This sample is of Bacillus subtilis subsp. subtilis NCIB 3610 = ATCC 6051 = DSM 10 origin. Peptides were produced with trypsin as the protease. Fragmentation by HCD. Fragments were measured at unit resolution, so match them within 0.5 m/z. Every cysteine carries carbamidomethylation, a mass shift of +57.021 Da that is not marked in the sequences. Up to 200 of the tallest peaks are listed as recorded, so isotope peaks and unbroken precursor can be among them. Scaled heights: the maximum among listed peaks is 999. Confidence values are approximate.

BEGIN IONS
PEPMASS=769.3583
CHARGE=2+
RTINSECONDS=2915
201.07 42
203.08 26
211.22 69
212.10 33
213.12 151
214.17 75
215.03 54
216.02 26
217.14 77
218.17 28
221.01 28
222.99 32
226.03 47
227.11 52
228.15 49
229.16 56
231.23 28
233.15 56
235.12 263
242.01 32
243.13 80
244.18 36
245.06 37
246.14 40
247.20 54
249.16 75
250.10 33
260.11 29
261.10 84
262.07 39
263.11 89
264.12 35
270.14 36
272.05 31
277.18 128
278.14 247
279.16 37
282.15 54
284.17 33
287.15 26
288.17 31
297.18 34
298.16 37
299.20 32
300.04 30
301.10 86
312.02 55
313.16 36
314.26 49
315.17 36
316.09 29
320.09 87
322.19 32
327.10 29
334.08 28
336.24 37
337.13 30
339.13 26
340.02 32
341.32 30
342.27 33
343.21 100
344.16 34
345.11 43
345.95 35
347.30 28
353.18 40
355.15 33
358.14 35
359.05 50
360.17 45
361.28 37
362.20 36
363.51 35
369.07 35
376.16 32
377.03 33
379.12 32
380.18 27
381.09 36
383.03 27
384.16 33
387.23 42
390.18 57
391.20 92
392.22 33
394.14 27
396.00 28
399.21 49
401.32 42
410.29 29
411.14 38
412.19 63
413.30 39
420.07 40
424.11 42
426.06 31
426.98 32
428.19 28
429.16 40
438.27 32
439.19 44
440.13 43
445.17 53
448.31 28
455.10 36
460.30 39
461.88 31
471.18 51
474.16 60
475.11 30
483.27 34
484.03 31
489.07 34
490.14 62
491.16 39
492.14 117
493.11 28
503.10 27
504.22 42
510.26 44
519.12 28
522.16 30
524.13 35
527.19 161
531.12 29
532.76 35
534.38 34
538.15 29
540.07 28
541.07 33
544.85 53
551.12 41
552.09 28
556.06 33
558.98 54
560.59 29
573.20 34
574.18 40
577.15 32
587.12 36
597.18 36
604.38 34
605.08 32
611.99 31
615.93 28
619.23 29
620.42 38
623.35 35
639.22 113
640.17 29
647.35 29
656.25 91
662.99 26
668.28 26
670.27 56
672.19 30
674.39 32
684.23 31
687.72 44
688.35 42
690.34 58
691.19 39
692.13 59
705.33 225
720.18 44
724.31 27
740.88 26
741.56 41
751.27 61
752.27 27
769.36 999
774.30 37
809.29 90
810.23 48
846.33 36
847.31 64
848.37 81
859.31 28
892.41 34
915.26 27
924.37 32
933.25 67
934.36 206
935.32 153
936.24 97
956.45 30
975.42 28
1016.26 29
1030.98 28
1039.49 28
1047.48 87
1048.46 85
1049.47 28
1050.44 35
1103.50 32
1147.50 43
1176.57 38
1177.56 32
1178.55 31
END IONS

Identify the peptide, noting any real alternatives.
1) VYGDM[+15.9949]M[+15.9949]GLFTIMK [0.99]

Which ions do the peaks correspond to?
278.14 y(2), 391.20 y(3), 492.14 y(4), 639.22 y(5), 809.29 y(7), 956.45 y(8), 1103.50 y(9), 263.11 b(2), 320.09 b(3), 1147.50 b(10), 245.06 b(2)-H2O, 235.12 a(2), 392.22 y(3) M+1, 493.11 y(4) M+1, 640.17 y(5) M+1, 810.23 y(7) M+1